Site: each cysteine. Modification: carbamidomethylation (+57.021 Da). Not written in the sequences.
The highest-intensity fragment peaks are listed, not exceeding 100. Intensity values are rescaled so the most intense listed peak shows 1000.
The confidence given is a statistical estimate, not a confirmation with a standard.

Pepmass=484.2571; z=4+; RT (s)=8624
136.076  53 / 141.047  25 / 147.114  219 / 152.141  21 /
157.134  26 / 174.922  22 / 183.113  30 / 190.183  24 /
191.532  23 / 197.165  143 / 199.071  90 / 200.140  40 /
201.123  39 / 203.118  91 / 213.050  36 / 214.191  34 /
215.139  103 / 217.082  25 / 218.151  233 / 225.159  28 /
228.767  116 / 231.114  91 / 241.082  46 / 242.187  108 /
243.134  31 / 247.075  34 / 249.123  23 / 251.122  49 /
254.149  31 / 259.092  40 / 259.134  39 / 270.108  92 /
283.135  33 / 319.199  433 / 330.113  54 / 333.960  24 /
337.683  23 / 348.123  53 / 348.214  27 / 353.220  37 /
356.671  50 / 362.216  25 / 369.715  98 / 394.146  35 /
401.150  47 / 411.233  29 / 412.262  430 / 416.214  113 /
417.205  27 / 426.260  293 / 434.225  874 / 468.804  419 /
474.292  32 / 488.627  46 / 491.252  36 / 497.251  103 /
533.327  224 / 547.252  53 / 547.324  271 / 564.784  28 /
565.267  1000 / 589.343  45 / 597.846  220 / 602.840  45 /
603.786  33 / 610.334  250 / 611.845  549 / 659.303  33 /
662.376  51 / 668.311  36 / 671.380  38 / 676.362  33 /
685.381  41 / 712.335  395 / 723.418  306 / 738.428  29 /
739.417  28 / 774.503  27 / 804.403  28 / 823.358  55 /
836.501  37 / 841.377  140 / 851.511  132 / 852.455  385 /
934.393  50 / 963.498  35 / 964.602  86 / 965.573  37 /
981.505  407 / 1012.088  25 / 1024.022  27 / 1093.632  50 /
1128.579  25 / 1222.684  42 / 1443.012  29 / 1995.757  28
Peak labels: 147.114 y_1 | 218.151 y_2 | 319.199 y_3 | 434.225 y_4 | 565.267 y_5 | 283.135 y_5^2 | 712.335 y_6 | 356.671 y_6^2 | 841.377 y_7 | 242.187 b_2 | 738.428 b_6 | 369.715 b_6^2 | 851.511 b_7 | 426.260 b_7^2 | 964.602 b_8 | 1093.632 b_9 | 547.324 b_9^2 | 1222.684 b_10 | 611.845 b_10^2 | 685.381 b_11^2 | 200.140 y_2-18 | 201.123 y_2-17 | 416.214 y_4-18 | 547.252 y_5-18 | 225.159 b_2-17 | 474.292 b_8-17^2 | 602.840 b_10-18^2 | 214.191 a_2 | 199.071 internal DT-18 | 215.139 internal EL-28 | 217.082 internal DT | 241.082 internal EE-18 | 243.134 internal EL | 247.075 internal MD | 259.092 internal EE | 330.113 internal MDT-18 | 348.123 internal MDT | 394.146 internal FMD | 497.251 internal PRNE | 610.334 internal PRNEL | 723.418 internal PRNELL
Call: KIPRNELLEEFMDTAK 99%
Modified residues: none
Formula: C85H140N22O27S
Precursor mass error: +0.7 ppm
Share of listed intensity explained: 62%
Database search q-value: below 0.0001
Species: Mus musculus
Observed mass: 1932.999 Da

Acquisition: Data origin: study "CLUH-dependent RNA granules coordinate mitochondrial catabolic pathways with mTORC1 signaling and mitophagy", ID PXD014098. organism=Mus musculus. Recorded for this sample: material: primary hepatocytes; genotype: liver-specific Cluh knockout. The proteins were cleaved with trypsin. Fragmentation by HCD; spectra measured on Q Exactive.